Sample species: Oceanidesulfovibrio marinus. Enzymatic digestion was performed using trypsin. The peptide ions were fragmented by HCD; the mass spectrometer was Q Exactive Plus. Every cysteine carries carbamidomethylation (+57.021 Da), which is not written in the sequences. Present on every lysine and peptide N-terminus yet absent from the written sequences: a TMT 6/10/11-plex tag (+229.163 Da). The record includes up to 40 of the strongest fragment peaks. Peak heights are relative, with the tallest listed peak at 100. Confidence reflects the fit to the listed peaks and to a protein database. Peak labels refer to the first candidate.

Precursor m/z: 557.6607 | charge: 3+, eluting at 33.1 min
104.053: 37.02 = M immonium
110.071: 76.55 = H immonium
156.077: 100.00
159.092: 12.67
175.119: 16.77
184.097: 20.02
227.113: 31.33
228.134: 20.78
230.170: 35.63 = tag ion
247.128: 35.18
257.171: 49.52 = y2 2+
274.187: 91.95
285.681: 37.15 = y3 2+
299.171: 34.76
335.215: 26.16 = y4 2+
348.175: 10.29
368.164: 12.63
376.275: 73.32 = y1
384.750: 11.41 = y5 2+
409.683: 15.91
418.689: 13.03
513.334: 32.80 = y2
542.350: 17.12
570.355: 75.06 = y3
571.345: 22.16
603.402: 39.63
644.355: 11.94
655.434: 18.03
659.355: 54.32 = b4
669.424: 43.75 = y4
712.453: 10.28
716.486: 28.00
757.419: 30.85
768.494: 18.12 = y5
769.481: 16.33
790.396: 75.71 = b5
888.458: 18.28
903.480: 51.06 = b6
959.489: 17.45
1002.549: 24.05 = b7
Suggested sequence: TNVDMIVVGHK [0.99]
Formula: C68[13C]8H129N17[15N]2O20S
Theoretical neutral mass: 1669.9591 Da
Bonds covered: 7 of 10
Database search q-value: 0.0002
From protein: Universal stress protein (DQK91_02470, A0A6P1ZNJ7)
Taxon: Oceanidesulfovibrio marinus
Precursor neutral mass: 1669.960 Da
Residues whose order the peaks leave open: T1-D4